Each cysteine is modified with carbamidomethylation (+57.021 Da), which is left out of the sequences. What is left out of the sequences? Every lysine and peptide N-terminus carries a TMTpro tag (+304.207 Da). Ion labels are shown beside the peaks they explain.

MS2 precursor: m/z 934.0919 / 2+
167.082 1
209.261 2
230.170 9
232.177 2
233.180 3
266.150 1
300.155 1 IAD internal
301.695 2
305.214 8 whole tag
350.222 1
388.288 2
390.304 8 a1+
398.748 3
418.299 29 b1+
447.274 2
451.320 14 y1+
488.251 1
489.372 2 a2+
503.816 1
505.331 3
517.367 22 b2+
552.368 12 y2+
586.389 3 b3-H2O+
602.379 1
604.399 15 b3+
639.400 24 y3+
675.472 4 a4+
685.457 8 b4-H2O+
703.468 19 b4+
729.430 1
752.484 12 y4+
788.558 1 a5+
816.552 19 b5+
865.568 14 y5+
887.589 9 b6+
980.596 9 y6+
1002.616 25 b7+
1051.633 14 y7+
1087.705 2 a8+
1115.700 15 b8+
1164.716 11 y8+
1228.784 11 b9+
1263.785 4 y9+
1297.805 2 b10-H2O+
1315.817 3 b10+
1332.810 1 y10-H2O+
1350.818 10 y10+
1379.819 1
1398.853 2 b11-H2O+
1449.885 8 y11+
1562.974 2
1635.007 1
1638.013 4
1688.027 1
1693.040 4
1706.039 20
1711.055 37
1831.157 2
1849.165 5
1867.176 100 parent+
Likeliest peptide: LVSVIADLLSTK
Confidence in the match: almost certain, 99%
Theoretical neutral mass: 1866.1687 Da
Intensity explained: 80%
Bond coverage: 11 of 11
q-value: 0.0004
Species: Python bivittatus
Neutral mass: 1866.169 Da

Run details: In terms of species, the sample is from Python bivittatus. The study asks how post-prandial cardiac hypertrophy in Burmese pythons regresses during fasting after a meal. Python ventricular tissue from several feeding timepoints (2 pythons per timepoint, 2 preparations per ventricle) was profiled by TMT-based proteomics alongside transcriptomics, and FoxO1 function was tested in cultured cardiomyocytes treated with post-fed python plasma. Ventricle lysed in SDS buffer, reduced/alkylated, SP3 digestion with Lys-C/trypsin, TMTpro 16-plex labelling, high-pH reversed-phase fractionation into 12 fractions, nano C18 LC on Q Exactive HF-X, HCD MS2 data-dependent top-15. Sample conditions: material: heart ventricle tissue; mixed: pooled feeding timepoints (TMT multiplex). The enzyme used for digestion was trypsin. Instrument for these spectra: Q Exactive HF-X. Multiply charged fragments may be listed at their singly charged m/z, since the data were charge-deconvoluted.